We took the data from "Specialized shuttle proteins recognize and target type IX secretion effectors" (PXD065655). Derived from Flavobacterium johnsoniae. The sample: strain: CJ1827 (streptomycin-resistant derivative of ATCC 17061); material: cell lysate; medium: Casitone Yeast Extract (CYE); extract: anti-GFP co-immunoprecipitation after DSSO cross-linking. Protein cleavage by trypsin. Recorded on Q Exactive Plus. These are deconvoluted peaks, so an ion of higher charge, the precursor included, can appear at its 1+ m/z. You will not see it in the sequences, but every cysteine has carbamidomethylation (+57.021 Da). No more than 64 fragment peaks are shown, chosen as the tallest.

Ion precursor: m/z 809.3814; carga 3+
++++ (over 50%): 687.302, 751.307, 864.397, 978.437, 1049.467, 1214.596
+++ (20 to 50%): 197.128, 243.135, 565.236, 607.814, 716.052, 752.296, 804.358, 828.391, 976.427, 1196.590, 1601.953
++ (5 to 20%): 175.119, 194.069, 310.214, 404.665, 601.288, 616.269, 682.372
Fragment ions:
  175.119 y1 +R
  565.236 y4 +M[+15.9949]EN
  751.307 y6 +AD
  864.397 y7 +L
  978.437 y8 +N
  1049.467 y9 +A
  197.128 b2 +VP
  310.214 b3 +I
  1214.596 b13
  616.269 y5-CH4SO
  687.302 y6-CH4SO
  1196.590 b13-H2O
ID: VPIPGYVGASGDTYANLADM[+15.9949]ENR 90%
Modifications: oxidation on M20
Formula: C104H160N28O37S
Precursor error: +0.2 ppm
From protein: TonB-linked outer membrane protein, SusC/RagA family (SAMN05444388_101374, A0A1M5GE35)
Residues: 738-760
Precursor neutral mass: 2425.122 Da
Order not shown by the fragments: V1-P2, P4-T13, A18-D19, M20-N22